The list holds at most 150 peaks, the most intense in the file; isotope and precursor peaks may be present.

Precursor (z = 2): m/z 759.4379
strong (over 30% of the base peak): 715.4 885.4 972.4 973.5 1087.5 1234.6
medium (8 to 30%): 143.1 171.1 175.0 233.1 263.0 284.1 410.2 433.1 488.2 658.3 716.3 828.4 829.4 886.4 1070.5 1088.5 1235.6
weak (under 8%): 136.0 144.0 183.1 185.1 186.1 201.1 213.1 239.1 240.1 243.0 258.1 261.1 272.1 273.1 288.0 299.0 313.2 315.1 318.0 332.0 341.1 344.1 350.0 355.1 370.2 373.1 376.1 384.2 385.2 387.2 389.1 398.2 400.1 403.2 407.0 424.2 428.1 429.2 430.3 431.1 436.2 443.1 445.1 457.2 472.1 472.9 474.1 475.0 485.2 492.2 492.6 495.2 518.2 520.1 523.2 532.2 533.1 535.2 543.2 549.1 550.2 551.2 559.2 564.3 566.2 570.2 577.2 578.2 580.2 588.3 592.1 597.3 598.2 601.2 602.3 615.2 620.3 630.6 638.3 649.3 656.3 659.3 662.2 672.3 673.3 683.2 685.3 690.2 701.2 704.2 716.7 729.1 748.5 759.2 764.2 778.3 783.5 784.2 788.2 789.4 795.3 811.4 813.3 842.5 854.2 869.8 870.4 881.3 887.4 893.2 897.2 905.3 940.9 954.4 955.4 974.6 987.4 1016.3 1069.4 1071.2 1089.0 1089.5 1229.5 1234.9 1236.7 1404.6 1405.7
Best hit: IGIFDSGIGGLTVLR - 99%
PTMs: none
Precursor mass error: -0.1 ppm
Share of listed intensity explained: 53%
Bond coverage: 14 of 14
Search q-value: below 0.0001
From protein: Glutamate racemase (murI, Q11A19)
Residues: 10-24
Observed mass: 1516.861 Da
Ion assignments: 175.0 (y1); 288.0 (y2); 387.2 (y3); 488.2 (y4); 601.2 (y5); 658.3 (y6); 715.4 (y7); 828.4 (y8); 885.4 (y9); 972.4 (y10); 1087.5 (y11); 1234.6 (y12); 1404.6 (y14); 171.1 (b2); 284.1 (b3); 690.2 (b7); 370.2 (y3-NH3); 811.4 (y8-NH3); 955.4 (y10-NH3); 1070.5 (y11-NH3); 615.2 (b6-H2O); 143.1 (a2); 403.2 (a4); 518.2 (a5); 716.3 (y7 isotope); 829.4 (y8 isotope); 886.4 (y9 isotope); 973.5 (y10 isotope); 1088.5 (y11 isotope); 1405.7 (y14 isotope)

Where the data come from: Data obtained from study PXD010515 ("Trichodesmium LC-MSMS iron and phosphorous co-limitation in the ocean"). The sample originates from Trichodesmium erythraeum IMS101. Sample details: strain: IMS101. The enzyme used for digestion was trypsin. Acquisition was done on Orbitrap Fusion. MS2 resolution: low (0.5 m/z tolerance).